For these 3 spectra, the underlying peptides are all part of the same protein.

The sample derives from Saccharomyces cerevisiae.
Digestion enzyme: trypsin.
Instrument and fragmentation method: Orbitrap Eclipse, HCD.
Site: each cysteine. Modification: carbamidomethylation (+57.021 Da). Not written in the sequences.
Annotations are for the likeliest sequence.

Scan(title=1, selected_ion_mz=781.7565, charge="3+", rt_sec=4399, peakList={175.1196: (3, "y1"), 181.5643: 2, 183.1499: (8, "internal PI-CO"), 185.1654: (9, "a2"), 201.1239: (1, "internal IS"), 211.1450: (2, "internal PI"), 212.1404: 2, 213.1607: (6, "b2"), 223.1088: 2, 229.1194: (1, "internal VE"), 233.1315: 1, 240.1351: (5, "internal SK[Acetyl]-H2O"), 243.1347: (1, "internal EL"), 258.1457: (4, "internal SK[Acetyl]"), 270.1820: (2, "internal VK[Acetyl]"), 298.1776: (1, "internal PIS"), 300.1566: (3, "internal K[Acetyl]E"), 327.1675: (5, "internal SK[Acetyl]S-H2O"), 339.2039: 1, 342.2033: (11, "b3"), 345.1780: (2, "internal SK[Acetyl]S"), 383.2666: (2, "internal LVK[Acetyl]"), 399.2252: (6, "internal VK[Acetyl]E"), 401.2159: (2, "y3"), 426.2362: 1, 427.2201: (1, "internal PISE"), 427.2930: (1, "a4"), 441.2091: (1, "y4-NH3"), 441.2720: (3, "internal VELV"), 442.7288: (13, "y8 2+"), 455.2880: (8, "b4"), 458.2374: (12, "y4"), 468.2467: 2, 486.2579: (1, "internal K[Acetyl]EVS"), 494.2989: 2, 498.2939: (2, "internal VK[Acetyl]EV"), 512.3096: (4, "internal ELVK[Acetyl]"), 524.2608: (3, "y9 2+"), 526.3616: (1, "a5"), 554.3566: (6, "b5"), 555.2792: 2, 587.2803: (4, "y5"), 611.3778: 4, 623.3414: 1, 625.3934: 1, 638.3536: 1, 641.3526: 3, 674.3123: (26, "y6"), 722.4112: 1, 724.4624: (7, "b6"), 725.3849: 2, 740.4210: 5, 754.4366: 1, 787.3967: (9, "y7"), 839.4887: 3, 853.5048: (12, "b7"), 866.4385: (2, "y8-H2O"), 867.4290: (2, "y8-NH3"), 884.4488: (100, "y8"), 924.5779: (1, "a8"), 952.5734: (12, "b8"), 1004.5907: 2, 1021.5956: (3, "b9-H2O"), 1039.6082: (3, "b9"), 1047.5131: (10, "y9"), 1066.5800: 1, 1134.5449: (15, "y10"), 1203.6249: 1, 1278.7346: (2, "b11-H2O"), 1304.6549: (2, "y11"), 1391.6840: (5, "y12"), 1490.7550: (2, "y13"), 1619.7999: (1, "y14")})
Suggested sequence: IVELVK[Acetyl]EVSK[Acetyl]SYPISEGPER
P(correct): 90%

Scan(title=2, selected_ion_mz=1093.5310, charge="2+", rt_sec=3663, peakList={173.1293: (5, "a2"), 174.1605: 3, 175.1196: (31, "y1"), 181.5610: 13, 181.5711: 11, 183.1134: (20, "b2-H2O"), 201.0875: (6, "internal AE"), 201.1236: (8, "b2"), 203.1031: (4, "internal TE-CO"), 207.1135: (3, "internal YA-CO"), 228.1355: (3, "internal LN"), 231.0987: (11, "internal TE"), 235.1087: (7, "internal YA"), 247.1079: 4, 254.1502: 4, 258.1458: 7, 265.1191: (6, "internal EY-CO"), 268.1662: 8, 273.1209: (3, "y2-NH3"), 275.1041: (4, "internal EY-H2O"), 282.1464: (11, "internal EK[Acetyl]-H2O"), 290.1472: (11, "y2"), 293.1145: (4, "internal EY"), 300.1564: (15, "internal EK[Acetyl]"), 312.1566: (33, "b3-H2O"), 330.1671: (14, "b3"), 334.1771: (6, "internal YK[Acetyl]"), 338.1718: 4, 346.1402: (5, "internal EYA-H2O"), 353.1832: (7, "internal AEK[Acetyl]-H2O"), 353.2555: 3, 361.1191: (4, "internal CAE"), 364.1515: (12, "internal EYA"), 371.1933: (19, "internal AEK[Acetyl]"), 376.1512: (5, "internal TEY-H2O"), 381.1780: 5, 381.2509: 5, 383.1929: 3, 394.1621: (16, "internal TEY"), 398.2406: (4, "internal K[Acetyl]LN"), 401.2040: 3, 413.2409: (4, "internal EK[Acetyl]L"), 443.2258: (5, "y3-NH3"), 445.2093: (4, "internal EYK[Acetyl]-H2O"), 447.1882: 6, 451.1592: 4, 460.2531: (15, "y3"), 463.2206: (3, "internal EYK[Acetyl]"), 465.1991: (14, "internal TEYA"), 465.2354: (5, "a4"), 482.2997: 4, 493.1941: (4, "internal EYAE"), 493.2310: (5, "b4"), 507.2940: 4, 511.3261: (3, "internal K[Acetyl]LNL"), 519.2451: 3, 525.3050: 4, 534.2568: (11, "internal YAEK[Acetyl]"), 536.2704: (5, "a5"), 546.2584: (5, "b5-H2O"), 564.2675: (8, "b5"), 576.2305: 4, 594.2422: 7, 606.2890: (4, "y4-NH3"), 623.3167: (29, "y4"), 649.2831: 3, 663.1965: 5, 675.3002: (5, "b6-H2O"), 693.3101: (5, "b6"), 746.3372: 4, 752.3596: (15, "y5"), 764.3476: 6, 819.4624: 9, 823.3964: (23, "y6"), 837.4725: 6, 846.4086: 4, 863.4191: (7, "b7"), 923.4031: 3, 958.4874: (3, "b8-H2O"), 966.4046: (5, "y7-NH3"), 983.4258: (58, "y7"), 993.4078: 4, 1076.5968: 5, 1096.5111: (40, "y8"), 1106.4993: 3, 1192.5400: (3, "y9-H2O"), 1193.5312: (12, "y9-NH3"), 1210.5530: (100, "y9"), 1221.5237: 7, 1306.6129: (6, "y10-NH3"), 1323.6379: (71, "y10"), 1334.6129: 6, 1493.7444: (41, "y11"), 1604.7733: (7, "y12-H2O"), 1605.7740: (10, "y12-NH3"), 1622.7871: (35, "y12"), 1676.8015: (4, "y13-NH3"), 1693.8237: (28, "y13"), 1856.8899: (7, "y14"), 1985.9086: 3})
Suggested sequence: VTEYAEK[Acetyl]LNLCAEYK[Acetyl]DR
P(correct): 90%

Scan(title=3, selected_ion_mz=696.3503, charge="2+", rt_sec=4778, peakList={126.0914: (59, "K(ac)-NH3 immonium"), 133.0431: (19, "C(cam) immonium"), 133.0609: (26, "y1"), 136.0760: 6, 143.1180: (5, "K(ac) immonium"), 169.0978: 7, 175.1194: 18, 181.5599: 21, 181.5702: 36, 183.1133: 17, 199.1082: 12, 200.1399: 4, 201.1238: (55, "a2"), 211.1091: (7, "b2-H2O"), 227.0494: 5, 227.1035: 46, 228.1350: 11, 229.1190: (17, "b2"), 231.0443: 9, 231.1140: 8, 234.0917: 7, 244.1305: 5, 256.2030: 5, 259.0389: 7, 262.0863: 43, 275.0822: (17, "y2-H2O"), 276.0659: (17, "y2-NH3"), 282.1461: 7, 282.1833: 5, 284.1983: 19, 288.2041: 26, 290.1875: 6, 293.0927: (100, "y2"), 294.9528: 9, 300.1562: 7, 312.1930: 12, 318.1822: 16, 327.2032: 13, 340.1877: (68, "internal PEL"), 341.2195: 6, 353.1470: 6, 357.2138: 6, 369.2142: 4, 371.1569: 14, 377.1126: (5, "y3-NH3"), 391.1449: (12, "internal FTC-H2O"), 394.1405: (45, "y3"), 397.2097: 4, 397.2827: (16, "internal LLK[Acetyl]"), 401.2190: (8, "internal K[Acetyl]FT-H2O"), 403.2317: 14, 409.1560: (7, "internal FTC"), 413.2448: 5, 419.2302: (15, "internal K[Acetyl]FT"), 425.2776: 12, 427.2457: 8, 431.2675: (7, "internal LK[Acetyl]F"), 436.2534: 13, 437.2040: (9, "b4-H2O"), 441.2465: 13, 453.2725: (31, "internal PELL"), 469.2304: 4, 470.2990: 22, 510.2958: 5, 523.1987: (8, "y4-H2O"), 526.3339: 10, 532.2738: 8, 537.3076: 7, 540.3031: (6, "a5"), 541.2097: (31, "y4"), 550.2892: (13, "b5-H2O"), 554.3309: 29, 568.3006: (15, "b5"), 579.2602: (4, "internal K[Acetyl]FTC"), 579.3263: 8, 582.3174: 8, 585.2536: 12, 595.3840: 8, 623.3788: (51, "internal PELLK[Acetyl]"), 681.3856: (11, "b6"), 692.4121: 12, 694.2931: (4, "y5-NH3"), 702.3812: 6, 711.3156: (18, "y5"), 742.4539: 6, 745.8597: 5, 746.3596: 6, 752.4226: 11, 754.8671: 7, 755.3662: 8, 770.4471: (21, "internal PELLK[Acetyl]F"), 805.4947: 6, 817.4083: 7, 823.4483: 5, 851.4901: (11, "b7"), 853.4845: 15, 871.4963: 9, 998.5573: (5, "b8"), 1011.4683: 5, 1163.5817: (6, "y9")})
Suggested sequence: EVPELLK[Acetyl]FTCN
P(correct): 99%

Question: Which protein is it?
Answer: V-type proton ATPase catalytic subunit A (VMA1, P17255).

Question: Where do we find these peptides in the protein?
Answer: EVPELLKFTCN (349-359), IVELVKEVSKSYPISEGPER (402-421), VTEYAEKLNLCAEYKDR (522-538).

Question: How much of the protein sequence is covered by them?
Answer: 48 of the 1071 residues, or 4%.